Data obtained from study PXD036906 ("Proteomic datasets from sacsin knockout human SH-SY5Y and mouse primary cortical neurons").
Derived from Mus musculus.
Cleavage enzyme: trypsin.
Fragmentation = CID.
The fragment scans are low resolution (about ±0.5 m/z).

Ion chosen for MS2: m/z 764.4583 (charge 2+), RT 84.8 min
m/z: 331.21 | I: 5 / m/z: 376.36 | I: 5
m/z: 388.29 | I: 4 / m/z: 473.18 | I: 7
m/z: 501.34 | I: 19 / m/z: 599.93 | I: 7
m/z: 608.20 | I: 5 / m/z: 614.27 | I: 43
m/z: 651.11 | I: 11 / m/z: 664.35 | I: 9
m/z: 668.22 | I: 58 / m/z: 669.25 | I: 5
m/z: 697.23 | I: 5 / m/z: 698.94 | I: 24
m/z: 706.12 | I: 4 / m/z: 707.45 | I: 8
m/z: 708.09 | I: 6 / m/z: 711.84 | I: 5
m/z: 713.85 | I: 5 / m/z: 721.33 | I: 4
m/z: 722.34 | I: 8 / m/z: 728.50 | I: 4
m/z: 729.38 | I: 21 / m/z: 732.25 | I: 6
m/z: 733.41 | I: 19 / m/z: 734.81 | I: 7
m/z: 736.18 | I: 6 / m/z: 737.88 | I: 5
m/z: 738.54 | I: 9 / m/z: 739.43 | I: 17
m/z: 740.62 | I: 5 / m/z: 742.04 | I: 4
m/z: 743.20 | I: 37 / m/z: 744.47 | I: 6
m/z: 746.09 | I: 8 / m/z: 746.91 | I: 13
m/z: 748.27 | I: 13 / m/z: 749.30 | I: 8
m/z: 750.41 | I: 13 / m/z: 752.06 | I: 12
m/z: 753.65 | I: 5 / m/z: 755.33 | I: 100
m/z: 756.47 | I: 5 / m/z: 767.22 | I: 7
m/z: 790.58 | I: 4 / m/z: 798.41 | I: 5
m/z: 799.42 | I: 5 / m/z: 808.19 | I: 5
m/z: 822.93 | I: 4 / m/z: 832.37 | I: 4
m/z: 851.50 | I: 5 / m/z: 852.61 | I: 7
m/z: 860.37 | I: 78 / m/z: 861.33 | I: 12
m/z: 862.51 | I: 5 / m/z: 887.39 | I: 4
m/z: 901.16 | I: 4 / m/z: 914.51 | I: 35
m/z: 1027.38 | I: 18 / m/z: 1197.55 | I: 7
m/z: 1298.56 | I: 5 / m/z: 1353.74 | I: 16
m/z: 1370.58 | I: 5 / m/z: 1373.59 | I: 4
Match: [TMT6plex]-TGLLFVPPAIDR
Est. probability: 99%
Next best: none found
Elemental formula: C69[13C]4H119N16[15N]O18
Intensity explained: 61%
Backbone bonds with an ion: 7 of 11
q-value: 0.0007
Taxon: Mus musculus
Precursor neutral mass: 1526.902 Da
Residues whose order the peaks leave open: P7-D11
Fragment ions: 755.33 [precursor-H2O^2], 860.37 [b6], 668.22 [y6], 614.27 [b4], 743.20 [b5-H2O], 914.51 [y8], 733.41 [a5], 501.34 [b3], 1027.38 [y9], 1353.74 [b11], 750.41 [y7-NH3], 861.33 [b6 13C], 651.11 [y6-NH3], 1197.55 [y11], 767.22 [y7], 473.18 [a3], 331.21 [b1], 669.25 [y6 13C], 388.29 [b2]